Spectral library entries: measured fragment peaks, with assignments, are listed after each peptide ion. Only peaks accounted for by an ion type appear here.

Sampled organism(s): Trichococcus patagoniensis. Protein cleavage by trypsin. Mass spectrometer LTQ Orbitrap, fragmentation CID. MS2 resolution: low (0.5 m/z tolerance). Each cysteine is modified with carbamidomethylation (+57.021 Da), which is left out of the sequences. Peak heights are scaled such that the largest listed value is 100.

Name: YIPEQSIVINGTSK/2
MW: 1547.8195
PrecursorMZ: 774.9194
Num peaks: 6
619.3 3 y6
627.9 4 y12-H2O++
636.8 100 y12++
918.3 3 y9
1043.4 2 b9
1272.4 17 y12
ID confidence: firm, 99%

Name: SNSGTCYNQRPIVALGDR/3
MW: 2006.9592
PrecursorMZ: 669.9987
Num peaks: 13
498.9 9 y9++
531.1 5 y5
562.9 7 y10++
584.7 20 b10++
597.0 58 y16-H2O+++
603.0 14 y16+++
619.7 15 y11++
701.4 17 y12++
739.2 5 b13++
781.2 32 y13++
860.5 100 y15++
895.0 21 y16-H2O++
904.0 86 y16++
ID confidence: firm, 99%

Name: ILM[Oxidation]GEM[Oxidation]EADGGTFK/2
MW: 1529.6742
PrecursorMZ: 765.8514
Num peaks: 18
509.1 5 y5
560.2 3 b5
643.8 14 y12-H2O++
652.6 100 y12++
695.2 7 y7
707.4 5 b6
709.2 24 y13++
756.8 20 parent-H2O++
836.2 9 b7
971.3 19 y9
1022.1 9 b9
1100.2 7 y10
1139.3 8 y11-H2O
1157.3 59 y11
1158.1 8 y11 13C
1219.4 4 b12-H2O
1237.5 4 b12
1304.3 11 y12
ID confidence: firm, 99%